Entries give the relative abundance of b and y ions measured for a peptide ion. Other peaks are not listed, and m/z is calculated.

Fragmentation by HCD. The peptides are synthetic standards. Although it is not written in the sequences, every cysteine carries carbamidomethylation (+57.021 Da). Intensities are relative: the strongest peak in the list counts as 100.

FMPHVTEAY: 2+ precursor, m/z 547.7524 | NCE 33
182.081	100	y1
253.118	18	y2
279.116	6	b2
421.697	2	b7^2
513.228	9	b4
612.296	11	b5
713.344	7	b6
719.336	4	y6
816.389	23	y7
842.387	12	b7
913.424	17	b8

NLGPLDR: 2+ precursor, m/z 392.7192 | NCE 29
175.119	18	y1
228.134	16	b2
250.645	12	y4^2
279.156	2	y5^2
285.156	2	b3
290.146	3	y2
403.230	5	y3
500.283	25	y4
557.304	100	y5
670.388	3	y6

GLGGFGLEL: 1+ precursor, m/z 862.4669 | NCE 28
171.113	27	b2
228.134	8	b3
261.145	28	y2
285.156	23	b4
374.229	12	y3
431.250	18	y4
432.224	100	b5
489.246	81	b6
578.318	31	y5
602.330	76	b7
635.340	16	y6
692.361	41	y7
731.372	77	b8
805.445	3	y8

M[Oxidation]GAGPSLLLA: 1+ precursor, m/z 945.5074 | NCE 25
205.064	2	b2
276.101	3	b3
333.123	5	b4
430.175	3	b5
517.208	11	b6
613.392	25	y6
630.292	47	b7
670.413	27	y7
741.451	8	y8
743.376	100	b8
798.472	2	y9
856.460	87	b9

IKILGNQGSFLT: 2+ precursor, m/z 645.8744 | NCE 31
120.066	42	y1
233.150	37	y2
242.186	28	b2
355.270	26	b3
380.218	2	y3
412.753	2	b8^2
456.269	11	b9^2
468.354	17	b4
525.376	4	b5
529.803	7	b10^2
586.345	2	b11^2
639.419	4	b6
652.330	5	y6
767.477	9	b7
823.394	4	y8
824.499	7	b8
911.531	38	b9
936.479	3	y9
1049.563	2	y10
1058.599	100	b10
1171.683	12	b11
1177.658	2	y11

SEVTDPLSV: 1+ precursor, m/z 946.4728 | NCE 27
205.118	3	y2
217.082	8	b2
316.150	16	b3
318.202	2	y3
415.255	100	y4
417.198	5	b4
530.282	13	y5
532.225	17	b5
629.278	6	b6
631.330	7	y6
742.362	25	b7
829.394	22	b8

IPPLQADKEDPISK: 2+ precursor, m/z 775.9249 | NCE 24
211.144	13	b2
234.145	7	y2
444.282	27	y4
670.856	20	y12^2
719.383	100	y13^2
1002.510	3	y9
1107.568	23	b10
1317.705	7	b12
1340.706	30	y12

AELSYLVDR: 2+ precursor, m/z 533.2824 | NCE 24
175.119	5	y1
201.087	82	b2
290.146	10	y2
314.171	21	b3
333.184	4	y5^2
389.214	22	y3
401.203	10	b4
433.243	18	y7^2
497.764	2	y8^2
502.298	35	y4
564.266	3	b5
665.362	51	y5
677.350	2	b6
752.394	100	y6
865.478	90	y7
994.520	2	y8

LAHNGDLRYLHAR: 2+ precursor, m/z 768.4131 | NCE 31
175.119	92	y1
246.156	16	y2
322.187	53	b3
383.215	13	y3
436.230	13	b4
464.777	86	y7^2
607.823	15	y10^2
608.279	100	b6
645.839	15	b11^2
676.353	43	y11^2
681.357	13	b12^2
711.871	23	y12^2
877.464	12	b8
928.548	99	y7
1153.611	13	b10
1361.707	35	b12

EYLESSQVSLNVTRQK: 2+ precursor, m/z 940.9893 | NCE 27
147.113	6	y1
275.171	6	y2
293.113	46	b2
406.197	24	b3
431.272	15	y3
532.320	31	y4
535.240	16	b4
586.841	3	y10^2
622.272	8	b5
630.357	7	y11^2
631.389	14	y5
673.873	34	y12^2
709.304	5	b6
738.394	36	y13^2
745.432	31	y6
794.936	56	y14^2
837.362	9	b7
858.516	18	y7
867.936	3	b15^2
876.468	17	y15^2
936.431	20	b8
945.548	100	y8
1023.463	3	b9
1044.616	45	y9
1172.675	26	y10
1250.590	2	b11
1259.707	32	y11
1346.739	48	y12
1349.658	5	b12
1475.781	26	y13
1588.865	8	y14
1606.807	6	b14
1734.866	5	b15